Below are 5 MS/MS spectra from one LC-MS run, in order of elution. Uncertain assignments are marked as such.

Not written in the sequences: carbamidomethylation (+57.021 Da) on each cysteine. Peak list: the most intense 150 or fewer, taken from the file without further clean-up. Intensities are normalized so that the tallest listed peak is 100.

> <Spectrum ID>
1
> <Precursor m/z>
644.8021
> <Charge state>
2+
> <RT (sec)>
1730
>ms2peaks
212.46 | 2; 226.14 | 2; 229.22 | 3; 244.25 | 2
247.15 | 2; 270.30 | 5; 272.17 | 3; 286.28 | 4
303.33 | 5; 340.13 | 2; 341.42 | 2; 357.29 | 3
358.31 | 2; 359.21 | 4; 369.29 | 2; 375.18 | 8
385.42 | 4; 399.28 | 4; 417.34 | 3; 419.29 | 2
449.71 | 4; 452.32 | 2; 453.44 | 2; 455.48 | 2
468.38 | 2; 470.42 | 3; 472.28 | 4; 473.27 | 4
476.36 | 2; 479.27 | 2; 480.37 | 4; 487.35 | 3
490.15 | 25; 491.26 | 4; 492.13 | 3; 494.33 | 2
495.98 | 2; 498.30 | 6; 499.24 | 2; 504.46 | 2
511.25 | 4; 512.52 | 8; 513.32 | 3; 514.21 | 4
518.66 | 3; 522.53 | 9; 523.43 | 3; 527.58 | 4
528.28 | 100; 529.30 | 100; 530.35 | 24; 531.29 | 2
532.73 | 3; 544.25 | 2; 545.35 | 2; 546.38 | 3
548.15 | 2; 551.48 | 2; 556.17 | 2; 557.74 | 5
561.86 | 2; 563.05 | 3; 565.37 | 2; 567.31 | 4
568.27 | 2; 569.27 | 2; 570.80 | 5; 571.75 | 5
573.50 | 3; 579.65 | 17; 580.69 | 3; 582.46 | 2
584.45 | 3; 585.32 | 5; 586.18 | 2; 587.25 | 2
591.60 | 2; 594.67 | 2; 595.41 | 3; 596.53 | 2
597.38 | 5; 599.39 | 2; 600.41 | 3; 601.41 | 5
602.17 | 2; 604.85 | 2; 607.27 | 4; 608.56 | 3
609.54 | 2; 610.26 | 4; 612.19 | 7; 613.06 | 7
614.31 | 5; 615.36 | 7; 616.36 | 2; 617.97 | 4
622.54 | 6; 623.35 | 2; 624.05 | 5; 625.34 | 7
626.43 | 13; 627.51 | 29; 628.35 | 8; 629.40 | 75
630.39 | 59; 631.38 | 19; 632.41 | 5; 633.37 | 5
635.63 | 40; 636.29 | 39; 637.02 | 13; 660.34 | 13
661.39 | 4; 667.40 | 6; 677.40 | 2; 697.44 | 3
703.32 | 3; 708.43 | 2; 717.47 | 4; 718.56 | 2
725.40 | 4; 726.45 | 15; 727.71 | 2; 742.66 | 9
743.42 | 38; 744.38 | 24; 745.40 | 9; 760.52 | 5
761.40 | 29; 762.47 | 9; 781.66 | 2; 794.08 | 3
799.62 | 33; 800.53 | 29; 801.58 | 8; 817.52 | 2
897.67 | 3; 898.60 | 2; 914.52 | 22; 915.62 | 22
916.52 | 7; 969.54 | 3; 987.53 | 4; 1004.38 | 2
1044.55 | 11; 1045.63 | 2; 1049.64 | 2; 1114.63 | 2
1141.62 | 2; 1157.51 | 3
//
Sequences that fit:
1) MN(+0.98)QDGLTPQQR	80%
2) MNQ(+0.98)DGLTPQQR	20%
Assigned peaks under the best match:
229.22	b2-H2O
247.15	b2
303.33	y2
375.18	b3
472.28	b4-H2O
473.27	b4-NH3
490.15	b4
491.26	b4 iso1
528.28	y4
529.30	b5-H2O
530.35	b5-H2O iso1
579.65	y10^2
629.40	y5
635.63	precursor-H2O^2
660.34	b6
661.39	b6 iso1
725.40	y6-NH3
742.66	y6
743.42	b7-H2O
761.40	b7
762.47	b7 iso1
799.62	y7
914.52	y8
1114.63	b10

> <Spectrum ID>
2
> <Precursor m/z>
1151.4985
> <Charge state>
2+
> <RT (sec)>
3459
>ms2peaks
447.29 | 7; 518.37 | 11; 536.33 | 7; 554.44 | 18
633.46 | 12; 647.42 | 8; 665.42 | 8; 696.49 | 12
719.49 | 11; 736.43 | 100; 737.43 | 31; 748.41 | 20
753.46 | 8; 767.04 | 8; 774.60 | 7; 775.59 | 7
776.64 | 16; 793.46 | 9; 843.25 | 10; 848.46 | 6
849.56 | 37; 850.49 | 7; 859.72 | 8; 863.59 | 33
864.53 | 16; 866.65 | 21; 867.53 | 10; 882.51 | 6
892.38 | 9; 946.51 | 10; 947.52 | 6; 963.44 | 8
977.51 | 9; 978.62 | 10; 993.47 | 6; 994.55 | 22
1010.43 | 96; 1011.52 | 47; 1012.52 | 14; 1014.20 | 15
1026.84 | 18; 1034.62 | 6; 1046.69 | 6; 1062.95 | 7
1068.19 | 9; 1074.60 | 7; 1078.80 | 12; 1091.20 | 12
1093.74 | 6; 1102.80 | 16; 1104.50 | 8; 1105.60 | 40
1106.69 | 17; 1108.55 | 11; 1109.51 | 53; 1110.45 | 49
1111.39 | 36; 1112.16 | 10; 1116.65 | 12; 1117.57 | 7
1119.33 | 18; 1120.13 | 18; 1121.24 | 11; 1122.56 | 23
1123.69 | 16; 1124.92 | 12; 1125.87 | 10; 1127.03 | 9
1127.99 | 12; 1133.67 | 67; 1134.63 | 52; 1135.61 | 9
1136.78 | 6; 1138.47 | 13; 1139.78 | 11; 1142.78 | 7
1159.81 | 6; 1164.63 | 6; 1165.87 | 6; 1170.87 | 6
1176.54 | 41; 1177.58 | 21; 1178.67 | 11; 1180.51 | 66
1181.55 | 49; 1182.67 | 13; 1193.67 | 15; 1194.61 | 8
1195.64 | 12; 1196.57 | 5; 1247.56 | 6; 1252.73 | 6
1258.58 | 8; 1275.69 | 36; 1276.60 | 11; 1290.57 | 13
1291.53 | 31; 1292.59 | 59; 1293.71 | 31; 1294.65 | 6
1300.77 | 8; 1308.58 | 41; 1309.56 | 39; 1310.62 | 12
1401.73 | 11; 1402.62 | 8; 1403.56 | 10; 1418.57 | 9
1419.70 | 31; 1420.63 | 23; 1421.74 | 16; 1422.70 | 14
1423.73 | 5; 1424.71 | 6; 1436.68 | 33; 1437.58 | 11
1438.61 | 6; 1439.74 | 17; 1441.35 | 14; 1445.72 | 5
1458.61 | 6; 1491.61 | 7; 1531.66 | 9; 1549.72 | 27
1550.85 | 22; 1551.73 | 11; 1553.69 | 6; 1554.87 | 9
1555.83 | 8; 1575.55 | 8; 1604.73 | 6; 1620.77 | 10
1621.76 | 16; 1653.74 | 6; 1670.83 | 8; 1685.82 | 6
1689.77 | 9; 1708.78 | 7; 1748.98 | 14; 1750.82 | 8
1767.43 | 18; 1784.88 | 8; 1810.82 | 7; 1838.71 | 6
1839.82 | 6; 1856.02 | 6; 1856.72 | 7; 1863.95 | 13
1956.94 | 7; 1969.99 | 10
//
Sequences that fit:
1) QFYDQALQQAVM(+15.99)DDDAN(+0.98)NAK	50%
2) QFYDQALQQAVM(+15.99)DDDANN(+0.98)AK	45%
Assigned peaks under the best match:
447.29	y4
518.37	y5
536.33	b4-H2O
633.46	y6
665.42	b5-NH3
736.43	b6-NH3
737.43	b6-NH3 iso1
748.41	y7
753.46	b6
775.59	y14^2
848.46	b7-H2O
977.51	b8-NH3
993.47	y9-NH3
994.55	b8
1010.43	y9
1011.52	y9 iso1
1014.20	y18^2
1104.50	b9-H2O
1105.60	b9-NH3
1106.69	b9-NH3 iso1
1109.51	y10
1122.56	b9
1123.69	b9 iso1
1176.54	b10-NH3
1177.58	b10-NH3 iso1
1180.51	y11
1181.55	y11 iso1
1193.67	b10
1194.61	b10 iso1
1275.69	b11-NH3
1276.60	b11-NH3 iso1
1290.57	y12-H2O
1291.53	y12-NH3
1292.59	b11
1293.71	b11 iso1
1308.58	y12
1309.56	y12 iso1
1436.68	y13
1437.58	y13 iso1
1439.74	b12
1549.72	y14
1550.85	y14 iso1
1554.87	b13
1555.83	b13 iso1
1620.77	y15
1784.88	b15
1838.71	b16-NH3
1839.82	b16-NH3 iso1
1863.95	y17

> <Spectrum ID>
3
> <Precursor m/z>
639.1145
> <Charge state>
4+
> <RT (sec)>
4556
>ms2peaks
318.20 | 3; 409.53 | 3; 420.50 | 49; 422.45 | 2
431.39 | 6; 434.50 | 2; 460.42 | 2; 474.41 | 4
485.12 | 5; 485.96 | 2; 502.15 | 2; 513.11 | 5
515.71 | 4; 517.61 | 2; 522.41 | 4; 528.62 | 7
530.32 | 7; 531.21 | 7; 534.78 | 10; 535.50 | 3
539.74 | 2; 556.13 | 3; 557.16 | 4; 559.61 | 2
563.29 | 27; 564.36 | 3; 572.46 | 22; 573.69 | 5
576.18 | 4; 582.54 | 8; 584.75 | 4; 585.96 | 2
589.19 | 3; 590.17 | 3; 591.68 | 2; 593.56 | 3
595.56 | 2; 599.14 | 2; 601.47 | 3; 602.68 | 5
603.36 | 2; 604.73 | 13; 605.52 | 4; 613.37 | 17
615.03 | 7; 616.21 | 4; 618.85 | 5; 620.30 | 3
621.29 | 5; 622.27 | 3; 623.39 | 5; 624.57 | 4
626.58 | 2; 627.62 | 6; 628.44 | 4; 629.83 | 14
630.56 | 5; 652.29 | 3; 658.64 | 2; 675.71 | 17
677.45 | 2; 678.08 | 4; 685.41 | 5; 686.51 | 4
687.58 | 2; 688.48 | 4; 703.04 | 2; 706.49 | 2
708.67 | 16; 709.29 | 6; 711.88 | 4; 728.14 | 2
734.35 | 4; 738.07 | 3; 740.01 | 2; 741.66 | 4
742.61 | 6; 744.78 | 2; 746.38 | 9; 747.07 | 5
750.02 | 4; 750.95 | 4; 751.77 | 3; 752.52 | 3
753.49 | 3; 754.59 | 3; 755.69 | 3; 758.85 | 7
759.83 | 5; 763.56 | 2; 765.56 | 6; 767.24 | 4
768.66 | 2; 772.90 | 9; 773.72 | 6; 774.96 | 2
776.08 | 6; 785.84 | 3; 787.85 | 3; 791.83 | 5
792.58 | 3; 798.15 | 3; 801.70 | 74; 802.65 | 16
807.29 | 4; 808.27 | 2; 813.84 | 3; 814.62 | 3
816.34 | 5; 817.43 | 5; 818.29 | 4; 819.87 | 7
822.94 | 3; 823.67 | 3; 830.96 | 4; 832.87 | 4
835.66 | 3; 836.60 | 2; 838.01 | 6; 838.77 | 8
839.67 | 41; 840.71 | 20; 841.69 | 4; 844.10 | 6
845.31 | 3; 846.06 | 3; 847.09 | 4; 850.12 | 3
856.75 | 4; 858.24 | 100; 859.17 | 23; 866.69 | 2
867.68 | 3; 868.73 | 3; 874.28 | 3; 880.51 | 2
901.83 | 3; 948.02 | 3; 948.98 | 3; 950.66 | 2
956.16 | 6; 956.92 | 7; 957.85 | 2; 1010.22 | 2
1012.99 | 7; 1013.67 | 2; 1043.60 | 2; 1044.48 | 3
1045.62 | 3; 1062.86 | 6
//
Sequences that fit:
1) NELHN(+0.98)LLDKPQLQGIPVLVLGNK	45%
2) N(+0.98)ELHNLLDKPQLQGIPVLVLGNK	40%
3) NELHNLLDKPQ(+0.98)LQGIPVLVLGNK	5%
4) NELHNLLDKPQLQ(+0.98)GIPVLVLGNK	5%
Assigned peaks under the best match:
318.20	y3
420.50	y8^2
530.32	y5
534.78	b14^3
572.46	b15^3
604.73	b16^3
675.71	b18^3
708.67	b19^3 or b12^2
746.38	b20^3
772.90	b13^2
801.70	b14^2
839.67	y8
840.71	y8 iso1
858.24	b15^2

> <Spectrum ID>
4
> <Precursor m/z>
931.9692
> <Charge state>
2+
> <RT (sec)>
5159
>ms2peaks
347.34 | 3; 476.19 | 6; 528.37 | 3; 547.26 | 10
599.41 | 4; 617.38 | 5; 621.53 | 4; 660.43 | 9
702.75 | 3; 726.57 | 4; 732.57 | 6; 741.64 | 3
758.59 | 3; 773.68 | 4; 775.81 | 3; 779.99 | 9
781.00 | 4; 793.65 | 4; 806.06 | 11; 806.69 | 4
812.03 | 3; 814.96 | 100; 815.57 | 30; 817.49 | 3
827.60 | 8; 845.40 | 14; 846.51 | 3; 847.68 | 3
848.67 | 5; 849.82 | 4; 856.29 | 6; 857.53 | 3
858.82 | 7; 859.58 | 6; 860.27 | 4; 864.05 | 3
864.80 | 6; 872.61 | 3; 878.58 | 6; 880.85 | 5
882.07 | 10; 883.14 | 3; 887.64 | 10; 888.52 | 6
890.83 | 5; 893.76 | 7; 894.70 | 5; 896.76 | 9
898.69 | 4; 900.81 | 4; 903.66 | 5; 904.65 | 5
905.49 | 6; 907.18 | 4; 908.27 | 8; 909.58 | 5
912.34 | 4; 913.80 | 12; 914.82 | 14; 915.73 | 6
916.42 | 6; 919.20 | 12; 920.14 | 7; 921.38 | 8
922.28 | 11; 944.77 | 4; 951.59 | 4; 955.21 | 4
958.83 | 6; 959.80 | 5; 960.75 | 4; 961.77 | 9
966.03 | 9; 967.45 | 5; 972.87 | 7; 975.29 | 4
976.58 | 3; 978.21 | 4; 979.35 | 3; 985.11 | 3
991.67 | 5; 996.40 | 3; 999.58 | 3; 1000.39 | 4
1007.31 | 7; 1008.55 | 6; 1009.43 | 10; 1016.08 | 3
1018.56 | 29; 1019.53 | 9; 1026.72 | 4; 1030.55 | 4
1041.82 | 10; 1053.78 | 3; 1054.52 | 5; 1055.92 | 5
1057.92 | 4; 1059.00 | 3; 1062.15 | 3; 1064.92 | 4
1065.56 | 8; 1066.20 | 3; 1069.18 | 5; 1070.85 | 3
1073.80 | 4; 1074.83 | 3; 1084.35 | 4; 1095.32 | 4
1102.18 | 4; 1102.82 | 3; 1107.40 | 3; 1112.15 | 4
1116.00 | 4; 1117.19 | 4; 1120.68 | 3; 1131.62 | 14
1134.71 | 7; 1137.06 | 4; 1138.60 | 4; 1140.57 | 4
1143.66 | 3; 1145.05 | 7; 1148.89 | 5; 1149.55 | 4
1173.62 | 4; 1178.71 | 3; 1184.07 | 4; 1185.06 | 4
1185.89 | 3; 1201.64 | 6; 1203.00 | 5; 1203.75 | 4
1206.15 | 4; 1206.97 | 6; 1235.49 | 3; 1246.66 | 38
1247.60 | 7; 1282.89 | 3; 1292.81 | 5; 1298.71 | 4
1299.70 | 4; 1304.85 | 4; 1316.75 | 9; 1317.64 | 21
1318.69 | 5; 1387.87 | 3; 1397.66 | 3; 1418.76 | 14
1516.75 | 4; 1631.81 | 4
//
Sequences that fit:
1) FSPLTAN(+0.98)LMNLLAEN(+0.98)GR	99%
Assigned peaks:
476.19	y4
528.37	b5-H2O
547.26	y5
599.41	b6-H2O
617.38	b6
660.43	y6
806.06	y15-H2O^2
814.96	y15^2
845.40	b8
846.51	b8 iso1
887.64	y8
888.52	y8 iso1
976.58	b9
1018.56	y9
1019.53	y9 iso1
1131.62	y10
1246.66	y11
1247.60	y11 iso1
1298.71	b12-H2O
1316.75	b12
1317.64	y12
1318.69	y12 iso1
1387.87	b13
1418.76	y13
1516.75	b14
1631.81	b15

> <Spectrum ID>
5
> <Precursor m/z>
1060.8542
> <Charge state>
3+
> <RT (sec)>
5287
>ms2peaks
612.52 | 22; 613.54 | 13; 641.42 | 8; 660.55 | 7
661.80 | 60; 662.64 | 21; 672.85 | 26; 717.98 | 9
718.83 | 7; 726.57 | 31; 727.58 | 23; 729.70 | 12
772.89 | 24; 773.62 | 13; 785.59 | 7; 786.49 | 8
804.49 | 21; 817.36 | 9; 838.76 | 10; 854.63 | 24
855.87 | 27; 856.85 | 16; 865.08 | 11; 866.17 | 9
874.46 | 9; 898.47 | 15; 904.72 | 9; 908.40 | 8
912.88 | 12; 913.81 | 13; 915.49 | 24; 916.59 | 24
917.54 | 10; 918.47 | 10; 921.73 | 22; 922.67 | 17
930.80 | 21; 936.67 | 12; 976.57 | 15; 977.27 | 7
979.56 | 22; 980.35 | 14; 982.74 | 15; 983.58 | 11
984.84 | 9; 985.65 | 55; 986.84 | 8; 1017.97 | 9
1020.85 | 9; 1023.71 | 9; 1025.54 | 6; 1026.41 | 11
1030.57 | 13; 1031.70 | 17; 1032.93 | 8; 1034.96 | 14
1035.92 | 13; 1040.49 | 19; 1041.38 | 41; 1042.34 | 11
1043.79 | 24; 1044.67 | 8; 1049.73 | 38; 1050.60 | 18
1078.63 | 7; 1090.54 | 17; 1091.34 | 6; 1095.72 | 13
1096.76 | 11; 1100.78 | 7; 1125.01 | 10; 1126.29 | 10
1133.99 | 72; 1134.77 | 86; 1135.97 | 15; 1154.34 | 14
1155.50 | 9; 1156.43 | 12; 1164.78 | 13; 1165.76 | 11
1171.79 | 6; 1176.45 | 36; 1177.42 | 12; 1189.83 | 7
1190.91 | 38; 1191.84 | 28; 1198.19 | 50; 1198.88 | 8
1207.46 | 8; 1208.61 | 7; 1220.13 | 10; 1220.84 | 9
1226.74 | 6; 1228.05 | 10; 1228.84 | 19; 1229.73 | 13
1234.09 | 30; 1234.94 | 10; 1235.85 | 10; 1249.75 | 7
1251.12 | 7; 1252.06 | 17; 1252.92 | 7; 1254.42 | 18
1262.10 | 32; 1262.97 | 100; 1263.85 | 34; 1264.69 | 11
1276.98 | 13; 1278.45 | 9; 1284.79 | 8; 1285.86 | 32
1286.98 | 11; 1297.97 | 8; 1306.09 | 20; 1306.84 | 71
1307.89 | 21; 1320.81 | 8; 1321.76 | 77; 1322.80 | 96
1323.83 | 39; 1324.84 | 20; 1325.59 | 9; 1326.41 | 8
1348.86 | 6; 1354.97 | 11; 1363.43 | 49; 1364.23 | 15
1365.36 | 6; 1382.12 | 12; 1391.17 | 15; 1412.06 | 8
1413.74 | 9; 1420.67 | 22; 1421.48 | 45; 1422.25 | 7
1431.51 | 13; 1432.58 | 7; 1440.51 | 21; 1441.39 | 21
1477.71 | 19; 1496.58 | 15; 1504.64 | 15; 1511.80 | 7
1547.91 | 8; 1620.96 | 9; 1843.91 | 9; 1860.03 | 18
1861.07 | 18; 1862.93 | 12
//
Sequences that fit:
1) LDLDNSGSLSVEEFMSLPELQQNPLVQR, carrying a sodium ion in place of a proton (+21.982 Da) at an undetermined site	40%
Assigned peaks:
612.52	y5
726.57	y6
854.63	y7
898.47	b9-NH3
915.49	b9
930.80	b17^2
982.74	y8
983.58	y8 iso1
1040.49	y17^2
1043.79	b19^2
1078.63	y9-NH3
1095.72	y9
1096.76	y9 iso1
1133.99	y19^2
1228.05	b22^2
1262.10	y22^2
1321.76	y11

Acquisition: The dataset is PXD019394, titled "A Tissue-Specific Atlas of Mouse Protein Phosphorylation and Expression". organism=Mus musculus. Conditions of this sample: run type: fraction series; material: brain; extract: whole proteome, in-gel tryptic digest; fraction: 11. The protease here was trypsin. Fragmentation: CID; instrument: LTQ Orbitrap. Low-resolution MS/MS; allow 0.5 m/z on fragment masses.